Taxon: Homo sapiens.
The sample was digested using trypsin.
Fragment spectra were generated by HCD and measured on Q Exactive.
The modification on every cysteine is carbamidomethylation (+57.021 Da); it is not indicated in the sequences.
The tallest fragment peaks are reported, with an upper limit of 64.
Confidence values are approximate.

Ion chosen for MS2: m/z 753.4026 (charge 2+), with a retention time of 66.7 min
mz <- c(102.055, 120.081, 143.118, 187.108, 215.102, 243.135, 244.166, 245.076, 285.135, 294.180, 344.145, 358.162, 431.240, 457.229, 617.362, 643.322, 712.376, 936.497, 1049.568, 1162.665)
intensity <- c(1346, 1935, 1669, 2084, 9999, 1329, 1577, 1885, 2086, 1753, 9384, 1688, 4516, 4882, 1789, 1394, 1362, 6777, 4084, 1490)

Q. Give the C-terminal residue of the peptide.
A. Lysine, symbol K.

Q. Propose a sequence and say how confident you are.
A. VDELISSAIFHFK, near certain

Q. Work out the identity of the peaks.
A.
215.102,b(2)+
344.145,b(3)+
936.497,y(8)+
457.229,b(4)+
431.240,y(3)+
1049.568,y(9)+
285.135,FH internal
187.108,a(2)+
120.081,imm. F
245.076,DE internal
294.180,y(2)+
358.162,DEL internal
1162.665,y(10)+
102.055,imm. E
243.135,EL internal

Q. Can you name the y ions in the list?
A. y2, y3, y8, y9 and y10.

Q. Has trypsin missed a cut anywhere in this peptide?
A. None present.